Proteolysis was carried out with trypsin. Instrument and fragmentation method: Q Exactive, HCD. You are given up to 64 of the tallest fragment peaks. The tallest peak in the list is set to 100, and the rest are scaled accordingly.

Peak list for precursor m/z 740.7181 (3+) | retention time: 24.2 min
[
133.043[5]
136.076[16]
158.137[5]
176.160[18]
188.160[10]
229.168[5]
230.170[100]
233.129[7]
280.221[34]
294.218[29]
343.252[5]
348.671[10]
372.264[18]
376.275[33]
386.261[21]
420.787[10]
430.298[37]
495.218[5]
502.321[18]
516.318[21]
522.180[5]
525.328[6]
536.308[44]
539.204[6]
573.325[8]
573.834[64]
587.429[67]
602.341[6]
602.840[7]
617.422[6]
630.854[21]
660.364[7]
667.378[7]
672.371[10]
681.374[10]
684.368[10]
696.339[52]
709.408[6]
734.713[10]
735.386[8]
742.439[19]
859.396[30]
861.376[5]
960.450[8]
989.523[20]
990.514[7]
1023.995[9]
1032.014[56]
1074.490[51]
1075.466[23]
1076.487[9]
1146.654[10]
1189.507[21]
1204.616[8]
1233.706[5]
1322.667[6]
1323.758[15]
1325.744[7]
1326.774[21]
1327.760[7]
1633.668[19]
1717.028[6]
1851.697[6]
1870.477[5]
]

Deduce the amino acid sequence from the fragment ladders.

From precursor m/z 740.7181 and charge 3+, the neutral mass comes to 2219.132 Da.

Starting from water plus a proton (19.018), the y series reads from the C-terminus:
y1 376.275: +357.257 = K(+229.16)
y2 536.308: +160.033 = C(+57.02)
y3 696.339: +160.031 = C(+57.02)
y4 859.396: +163.057 = Y
y5 960.450: +101.054 = T
y? 1074.490: +114.040 = a mass that would fit N, or G + G
y? 1189.507: +115.017 = D
Remainder from the last y ion to MH+: 1030.63 = an open gap

b series, N-terminal residue first, counted from a proton (1.007):
b1 587.429: +586.422 = K(+229.16) with the terminal +229.16
b? 1146.654: +559.225 = an open gap

From b 587.429, y 1189.507 and the neutral mass: 444.21 = an open gap

So far the sequence reads (tmt)-K(tmt)<gap 444.21>D<gap 114.040>TYC(cam)C(cam)K(tmt), with masses in place of the unread parts.

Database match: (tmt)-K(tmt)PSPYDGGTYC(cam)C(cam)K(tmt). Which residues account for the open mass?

The gap of 444.21 is PSPY, calculated 444.201.
The gap of 114.040 is GG, calculated 114.043.
Whole peptide: calculated 2219.132 Da, measured 2219.132.

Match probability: 99%
Peak annotations: immonium C(cam) = 133.043; immonium Y = 136.076; cleaved tag = 230.170; b1^2 = 294.218; y3^2 = 348.671; y1 = 376.275; b3^2 = 386.261; b5^2 = 516.318; y2 = 536.308; b6^2 = 573.834; b1 = 587.429; b7^2 = 602.341; b7^2 13C = 602.840; b8^2 = 630.854; b9-H2O^2 = 672.371; b9^2 = 681.374; y3 = 696.339; precursor-H2O^3 = 734.713; y4 = 859.396; y5 = 960.450; y7 = 1074.490; b6 = 1146.654; y8 = 1189.507